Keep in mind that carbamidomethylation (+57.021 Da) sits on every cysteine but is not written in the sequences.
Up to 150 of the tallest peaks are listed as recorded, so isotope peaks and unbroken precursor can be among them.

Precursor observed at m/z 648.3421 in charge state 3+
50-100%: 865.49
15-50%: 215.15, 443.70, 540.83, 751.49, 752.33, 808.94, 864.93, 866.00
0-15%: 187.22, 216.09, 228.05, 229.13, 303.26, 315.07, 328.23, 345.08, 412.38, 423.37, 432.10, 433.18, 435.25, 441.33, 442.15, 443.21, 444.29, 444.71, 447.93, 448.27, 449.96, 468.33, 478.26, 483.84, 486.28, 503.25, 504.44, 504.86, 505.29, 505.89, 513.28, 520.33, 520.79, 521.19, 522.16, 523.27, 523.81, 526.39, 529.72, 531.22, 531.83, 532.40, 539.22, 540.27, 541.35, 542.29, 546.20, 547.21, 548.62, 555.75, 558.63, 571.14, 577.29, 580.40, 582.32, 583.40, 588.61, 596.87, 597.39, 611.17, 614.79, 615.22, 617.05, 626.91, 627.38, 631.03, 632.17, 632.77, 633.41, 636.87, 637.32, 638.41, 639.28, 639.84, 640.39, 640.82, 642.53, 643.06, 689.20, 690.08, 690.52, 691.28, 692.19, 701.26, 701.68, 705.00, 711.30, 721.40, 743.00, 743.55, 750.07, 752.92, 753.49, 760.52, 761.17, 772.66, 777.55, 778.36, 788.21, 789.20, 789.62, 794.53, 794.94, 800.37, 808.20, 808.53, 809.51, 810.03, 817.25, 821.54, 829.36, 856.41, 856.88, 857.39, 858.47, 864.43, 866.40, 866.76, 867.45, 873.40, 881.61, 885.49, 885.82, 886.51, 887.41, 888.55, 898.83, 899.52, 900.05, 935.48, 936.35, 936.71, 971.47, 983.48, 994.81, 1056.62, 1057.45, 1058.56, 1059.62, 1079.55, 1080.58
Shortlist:
- TLIITHSNQALNDVFEK (prob. 99%)
Elemental formula: C86H139N23O28
Precursor mass error: -5.9 ppm
Bond coverage: 8 of 16
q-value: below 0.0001
From protein: Intron-binding protein aquarius (AB1Y20_013823, A0AB34IEC0)
Protein positions: 918-934
Order not fixed by the main ion series: T1-L2, H6-Q9, D13-K17
Peak labels: 637.32 = y5 | 751.49 = y6 | 864.43 = y7 | 935.48 = y8 | 864.93 = y15++ | 215.15 = b2 | 328.23 = b3 | 441.33 = b4 | 542.29 = b5 | 1079.55 = b10 | 540.27 = b10++ | 187.22 = a2 | 638.41 = y5 iso1 | 752.33 = y6 iso1 | 936.35 = y8 iso1

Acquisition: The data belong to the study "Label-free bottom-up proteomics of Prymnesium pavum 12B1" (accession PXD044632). The sample was prepared from Prymnesium parvum. Conditions of this sample: strain: 12B1; material: lyophilized cell pellet; extract: tryptic peptides (urea/SDS lysate). enzyme=trypsin. Instrument: Orbitrap Fusion (fragmentation by CID). Expect fragment mass errors of up to 0.5 m/z.